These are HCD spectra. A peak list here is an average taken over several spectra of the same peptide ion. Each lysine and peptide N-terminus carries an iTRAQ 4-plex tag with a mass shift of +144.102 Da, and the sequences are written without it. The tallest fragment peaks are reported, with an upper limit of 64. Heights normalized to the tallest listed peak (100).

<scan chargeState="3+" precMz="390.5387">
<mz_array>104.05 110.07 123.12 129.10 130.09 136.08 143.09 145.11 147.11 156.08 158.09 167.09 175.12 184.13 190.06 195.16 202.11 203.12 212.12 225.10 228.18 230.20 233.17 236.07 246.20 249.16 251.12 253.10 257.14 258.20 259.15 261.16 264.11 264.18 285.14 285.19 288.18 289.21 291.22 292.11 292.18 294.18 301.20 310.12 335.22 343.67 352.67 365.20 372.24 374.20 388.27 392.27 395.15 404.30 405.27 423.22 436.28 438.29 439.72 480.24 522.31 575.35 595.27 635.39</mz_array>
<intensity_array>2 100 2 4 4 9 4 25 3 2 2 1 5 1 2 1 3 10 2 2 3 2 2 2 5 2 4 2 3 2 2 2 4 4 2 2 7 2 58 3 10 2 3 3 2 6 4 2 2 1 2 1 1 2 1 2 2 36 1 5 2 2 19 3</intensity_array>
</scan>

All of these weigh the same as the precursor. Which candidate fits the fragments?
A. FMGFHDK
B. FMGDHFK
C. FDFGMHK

B: FMGDHFK.

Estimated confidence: 0.99
Peak annotations: 104.05 is immonium M, 110.07 is immonium H, 145.11 is whole tag, 225.10 is DH-CO internal, 253.10 is DH internal, 257.14 is HF-CO internal, 264.18 is a1, 285.14 is HF internal, 288.18 is y3 2+, 291.22 is y1, 292.18 is b1, 310.12 is GDH internal, 365.20 is y5-H2O 2+, 374.20 is y5 2+, 423.22 is b2, 438.29 is y2, 439.72 is y6 2+, 480.24 is b3, 575.35 is y3, 595.27 is b4